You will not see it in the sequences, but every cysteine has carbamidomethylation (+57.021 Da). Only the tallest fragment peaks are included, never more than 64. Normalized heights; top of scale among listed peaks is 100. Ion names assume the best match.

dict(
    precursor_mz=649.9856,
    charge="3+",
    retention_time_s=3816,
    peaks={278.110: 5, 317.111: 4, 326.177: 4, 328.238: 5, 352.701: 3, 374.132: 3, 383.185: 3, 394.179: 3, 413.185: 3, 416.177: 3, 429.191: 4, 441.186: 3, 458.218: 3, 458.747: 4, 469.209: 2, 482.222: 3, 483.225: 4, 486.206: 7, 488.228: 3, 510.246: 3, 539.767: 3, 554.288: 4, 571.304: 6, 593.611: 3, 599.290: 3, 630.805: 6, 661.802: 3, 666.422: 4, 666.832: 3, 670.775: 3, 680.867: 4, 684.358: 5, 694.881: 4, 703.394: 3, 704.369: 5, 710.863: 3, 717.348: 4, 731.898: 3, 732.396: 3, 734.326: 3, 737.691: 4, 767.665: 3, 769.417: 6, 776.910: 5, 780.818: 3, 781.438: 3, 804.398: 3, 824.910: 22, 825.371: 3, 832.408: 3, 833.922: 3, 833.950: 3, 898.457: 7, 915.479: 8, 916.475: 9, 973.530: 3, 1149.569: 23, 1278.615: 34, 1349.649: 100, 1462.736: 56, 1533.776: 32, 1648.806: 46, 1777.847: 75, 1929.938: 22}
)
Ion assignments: y8²⁺ 539.767; y10-H2O²⁺ 630.805; y11-NH3²⁺ 666.832; y5 703.394; y14²⁺ 824.910; y7-NH3 898.457; y7 915.479; y9 1149.569; y10 1278.615; y11 1349.649; y12 1462.736; y13 1533.776; y14 1648.806; y15 1777.847
Possible peptides:
#1 GIEDALAEAYPDWSVRR (0.99)
Calculated monoisotopic mass: 1946.9486 Da
Precursor mass error: -7.0 ppm
Intensity explained: 67%
Cleavages seen: 10 of 16
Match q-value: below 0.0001
Measured neutral mass: 1946.935 Da

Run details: Cleavage enzyme: trypsin.